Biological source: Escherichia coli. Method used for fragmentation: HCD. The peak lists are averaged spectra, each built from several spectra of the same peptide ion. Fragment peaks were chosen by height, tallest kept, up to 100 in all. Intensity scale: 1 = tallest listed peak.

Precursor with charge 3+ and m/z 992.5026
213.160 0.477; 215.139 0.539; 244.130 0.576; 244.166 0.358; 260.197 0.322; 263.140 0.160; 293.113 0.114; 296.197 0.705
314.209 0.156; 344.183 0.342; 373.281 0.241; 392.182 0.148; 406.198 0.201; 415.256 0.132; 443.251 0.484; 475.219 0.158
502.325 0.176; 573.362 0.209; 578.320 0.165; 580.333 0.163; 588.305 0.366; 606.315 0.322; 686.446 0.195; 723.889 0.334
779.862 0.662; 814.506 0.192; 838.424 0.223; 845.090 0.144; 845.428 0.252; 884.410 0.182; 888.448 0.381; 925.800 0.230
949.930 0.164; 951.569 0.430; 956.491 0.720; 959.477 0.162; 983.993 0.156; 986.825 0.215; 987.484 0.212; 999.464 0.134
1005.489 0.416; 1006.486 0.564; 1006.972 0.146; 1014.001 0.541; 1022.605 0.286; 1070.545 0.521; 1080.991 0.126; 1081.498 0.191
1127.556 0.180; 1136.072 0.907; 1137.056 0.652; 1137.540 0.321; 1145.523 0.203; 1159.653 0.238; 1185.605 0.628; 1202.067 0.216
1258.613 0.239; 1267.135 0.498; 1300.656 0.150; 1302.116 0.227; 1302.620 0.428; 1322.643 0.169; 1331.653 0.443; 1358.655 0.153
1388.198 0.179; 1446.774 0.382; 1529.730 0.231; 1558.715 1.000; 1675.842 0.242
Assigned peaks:
y2 260.197
y3 373.281
y4 502.325
y5 573.362
y6 686.446
y7 814.506
y8 951.569
y9 1022.605
y10 1159.653
y10²⁺ 580.333
y13 1446.774
y13²⁺ 723.889
y15 1675.842
y15²⁺ 838.424
y17²⁺ 956.491
y18²⁺ 1014.001
y19²⁺ 1070.545
y20²⁺ 1136.072
y21²⁺ 1185.605
y22²⁺ 1267.135
y23²⁺ 1331.653
y24²⁺ 1388.198
y24³⁺ 925.800
y25³⁺ 959.477
b3 314.209
b4 443.251
b5 606.315
b11 1300.656
b13 1529.730
b19²⁺ 1081.498
b20²⁺ 1145.523
b21²⁺ 1202.067
b23²⁺ 1302.116
b24²⁺ 1358.655
y18-NH3²⁺ 1005.489
y20-NH3²⁺ 1127.556
y22-NH3²⁺ 1258.613
y23-H2O²⁺ 1322.643
b3-H2O 296.197
b5-H2O 588.305
a4 415.256
a5 578.320
prec-NH3³⁺ 986.825
TI internal 215.139
YV internal 263.140
EY internal 293.113
TIE internal 344.183
EYV internal 392.182
IEY internal 406.198
b23²⁺ iso1 1302.620
Peptide candidates:
* VTIEYVMLDHVNDGTEHAHQLAELLK, firm
Chemical formula: C131H207N35O42S
Taxon: Escherichia coli
Order not shown by the fragments: H10-V11, N12-D13, G14-E16, L25-K26